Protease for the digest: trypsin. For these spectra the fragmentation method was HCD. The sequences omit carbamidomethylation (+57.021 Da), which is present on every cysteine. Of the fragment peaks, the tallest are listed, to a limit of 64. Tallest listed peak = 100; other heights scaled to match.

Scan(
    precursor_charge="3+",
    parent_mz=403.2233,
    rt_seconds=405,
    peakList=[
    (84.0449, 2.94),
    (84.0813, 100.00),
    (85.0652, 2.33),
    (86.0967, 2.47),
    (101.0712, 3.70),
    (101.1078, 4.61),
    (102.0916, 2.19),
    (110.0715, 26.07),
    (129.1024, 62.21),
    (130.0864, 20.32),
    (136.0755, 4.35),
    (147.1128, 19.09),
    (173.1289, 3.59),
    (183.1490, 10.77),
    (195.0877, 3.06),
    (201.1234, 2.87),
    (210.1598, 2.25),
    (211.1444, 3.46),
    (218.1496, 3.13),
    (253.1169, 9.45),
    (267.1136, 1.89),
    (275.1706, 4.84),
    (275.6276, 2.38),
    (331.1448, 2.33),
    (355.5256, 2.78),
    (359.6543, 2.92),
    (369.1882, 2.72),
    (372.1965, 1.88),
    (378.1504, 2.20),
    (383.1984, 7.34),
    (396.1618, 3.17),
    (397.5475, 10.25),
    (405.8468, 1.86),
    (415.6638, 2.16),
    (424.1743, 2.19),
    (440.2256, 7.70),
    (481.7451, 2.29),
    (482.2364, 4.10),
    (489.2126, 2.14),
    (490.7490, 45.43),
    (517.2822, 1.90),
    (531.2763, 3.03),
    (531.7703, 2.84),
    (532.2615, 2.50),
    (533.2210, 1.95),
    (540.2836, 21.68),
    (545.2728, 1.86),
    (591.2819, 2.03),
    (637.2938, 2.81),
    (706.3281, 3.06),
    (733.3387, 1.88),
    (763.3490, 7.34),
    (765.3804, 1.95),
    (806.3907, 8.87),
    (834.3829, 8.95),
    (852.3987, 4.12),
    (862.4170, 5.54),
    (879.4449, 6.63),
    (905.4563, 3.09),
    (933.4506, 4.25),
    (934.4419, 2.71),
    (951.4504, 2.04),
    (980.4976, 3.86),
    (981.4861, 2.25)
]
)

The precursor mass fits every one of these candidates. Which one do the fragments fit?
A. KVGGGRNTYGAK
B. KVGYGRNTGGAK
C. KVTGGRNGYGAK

It is C, KVTGGRNGYGAK. Tally of matched b and y ions: 7 for A, 7 for B and 10 for C.

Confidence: very strong
What each peak is: immonium K-NH3 (84.0813) | y1-H2O (129.1024) | y10++ (490.7490) | y11++ (540.2836) | y1-NH3 (130.0864) | y1 (147.1128) | precursor-NH3+++ (397.5475) | y9++ (440.2256) | y7++ (383.1984) | y9 (879.4449) | y9-NH3 (862.4170) | y3 (275.1706) | a1 (101.1078) | immonium Y (136.0755) | y10-NH3++ (482.2364) | y10 (980.4976) | b2-NH3 (211.1444) | y2 (218.1496) | b11++ (531.2763) | y2-NH3 (201.1234) | y11-NH3++ (531.7703) | y10-H2O++ (481.7451) | b2-H2O (210.1598) | int. TGGR (372.1965)